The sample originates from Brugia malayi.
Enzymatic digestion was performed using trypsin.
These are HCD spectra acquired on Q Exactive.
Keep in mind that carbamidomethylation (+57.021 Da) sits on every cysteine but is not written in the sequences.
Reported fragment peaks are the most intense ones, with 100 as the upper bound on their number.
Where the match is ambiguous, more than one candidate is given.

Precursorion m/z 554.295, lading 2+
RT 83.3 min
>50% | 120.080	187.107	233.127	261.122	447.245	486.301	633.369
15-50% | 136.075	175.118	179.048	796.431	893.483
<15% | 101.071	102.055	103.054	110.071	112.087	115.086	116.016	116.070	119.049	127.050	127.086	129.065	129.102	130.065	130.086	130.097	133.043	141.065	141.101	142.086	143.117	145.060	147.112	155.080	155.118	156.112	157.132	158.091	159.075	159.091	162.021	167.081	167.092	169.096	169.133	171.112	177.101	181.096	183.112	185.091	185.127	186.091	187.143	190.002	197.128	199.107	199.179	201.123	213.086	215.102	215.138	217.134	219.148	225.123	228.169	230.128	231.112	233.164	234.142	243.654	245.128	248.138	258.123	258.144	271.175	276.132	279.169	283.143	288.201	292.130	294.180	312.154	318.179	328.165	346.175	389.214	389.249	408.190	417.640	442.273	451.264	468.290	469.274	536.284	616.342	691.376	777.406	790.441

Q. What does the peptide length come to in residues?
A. The peptide has 9 residues.

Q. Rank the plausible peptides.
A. DVPYFPTLR (confidence 99%)

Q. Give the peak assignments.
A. 175.118 = y1+, 288.201 = y2+, 389.249 = y3+, 486.301 = y4+, 243.654 = y4++, 633.369 = y5+, 796.431 = y6+, 893.483 = y7+, 447.245 = y7++, 215.102 = b2+, 312.154 = b3+, 158.091 = y1-NH3+, 271.175 = y2-NH3+, 468.290 = y4-H2O+, 469.274 = y4-NH3+, 616.342 = y5-NH3+, 187.107 = a2+, 169.133 = internal-VP-CO, 171.112 = internal-PT-CO, 181.096 = internal-PT-H2O, 187.143 = internal-TL-CO, 197.128 = internal-VP, 199.107 = internal-PT, 215.138 = internal-TL, 217.134 = internal-FP-CO, 233.127 = internal-PY-CO, 245.128 = internal-FP, 261.122 = internal-PY, 328.165 = internal-FPT-H2O, 346.175 = internal-FPT, 408.190 = internal-PYF, 112.087 = imm(R-NH3), 120.080 = imm(F), 136.075 = imm(Y)

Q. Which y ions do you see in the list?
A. y1, y2, y3, y4, y5, y6 and y7.

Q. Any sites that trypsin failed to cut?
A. Zero missed sites.

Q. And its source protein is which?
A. Bm2149 (Bm1_36830, A0A0K0J4M6), residues 76 to 84.